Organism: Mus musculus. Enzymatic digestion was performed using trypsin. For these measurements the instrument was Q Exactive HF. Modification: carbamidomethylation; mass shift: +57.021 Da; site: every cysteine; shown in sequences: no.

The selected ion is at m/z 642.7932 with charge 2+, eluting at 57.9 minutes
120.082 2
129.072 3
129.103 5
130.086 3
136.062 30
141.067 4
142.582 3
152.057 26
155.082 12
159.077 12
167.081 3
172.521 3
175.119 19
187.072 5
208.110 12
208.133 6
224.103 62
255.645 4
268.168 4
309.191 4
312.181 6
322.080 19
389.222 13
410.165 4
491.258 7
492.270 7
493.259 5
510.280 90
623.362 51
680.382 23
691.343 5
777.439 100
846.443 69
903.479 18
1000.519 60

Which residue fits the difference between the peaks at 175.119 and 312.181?
The gap comes to 137.062. The residue that fits is histidine (H), residue mass 137.059.

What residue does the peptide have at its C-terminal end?
Arginine, written R.

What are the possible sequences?
GEPGS(ph)PGLPTHR (confident)

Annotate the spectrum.
777.439 is y7, 510.280 is y4, 623.362 is y5, 680.382 is y6, 175.119 is y1, 322.080 is int. PGS(ph), 903.479 is y9-H3PO4, 389.222 is y7++, 155.082 is int. PG, 159.077 is a2, 492.270 is y4-H2O, 312.181 is y2, 187.072 is b2, 493.259 is y4-NH3, 410.165 is b5-H3PO4, 268.168 is int. PGL